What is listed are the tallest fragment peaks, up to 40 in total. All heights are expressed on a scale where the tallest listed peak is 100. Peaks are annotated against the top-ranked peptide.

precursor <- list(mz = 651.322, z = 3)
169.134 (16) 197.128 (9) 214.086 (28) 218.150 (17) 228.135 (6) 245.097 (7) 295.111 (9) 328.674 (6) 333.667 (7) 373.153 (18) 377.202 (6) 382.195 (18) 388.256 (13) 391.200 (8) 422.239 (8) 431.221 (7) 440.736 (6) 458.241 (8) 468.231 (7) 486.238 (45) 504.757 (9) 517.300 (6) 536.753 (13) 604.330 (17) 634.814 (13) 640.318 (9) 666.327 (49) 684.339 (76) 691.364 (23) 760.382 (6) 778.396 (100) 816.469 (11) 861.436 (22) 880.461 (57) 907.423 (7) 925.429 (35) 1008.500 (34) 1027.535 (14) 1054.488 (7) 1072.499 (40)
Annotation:
218.150	y2 +AK
388.256	y4 +GL
517.300	y5 +E
604.330	y6 +S
691.364	y7 +S
778.396	y8 +S
925.429	y9 +M(+15.99)
1072.499	y10 +F
536.753	y10²⁺
634.814	y12²⁺ +PV
245.097	b2 +M(+15.99)P
373.153	b3 +Q
486.238	b4 +L
684.339	b6 +PT
880.461	b8 +PV
1027.535	b9 +F
760.382	y8-H2O
861.436	y9-CH4SO
907.423	y9-H2O
1008.500	y10-CH4SO
1054.488	y10-H2O
504.757	y10-CH4SO²⁺
422.239	b4-CH4SO
468.231	b4-H2O
666.327	b6-H2O
458.241	a4
169.134	internal PV-CO
197.128	internal PV
295.111	internal FM(+15.99)
Putative peptide: M(+15.99)PQLPTPVFM(+15.99)SSSEGLAK, confident
Monoisotopic mass: 1950.9431 Da
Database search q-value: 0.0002
Neutral mass: 1950.944 Da
Residues the ladder does not order: M1-P2, P5-T6, P7-V8, G15-L16, A17-K18

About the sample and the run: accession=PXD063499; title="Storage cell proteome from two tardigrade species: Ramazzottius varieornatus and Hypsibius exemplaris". Species in the dataset: Ramazzottius varieornatus and Hypsibius exemplaris. Protein digestion was performed with trypsin. The mass spectrometer used was Orbitrap Exploris 480, with HCD as the fragmentation method.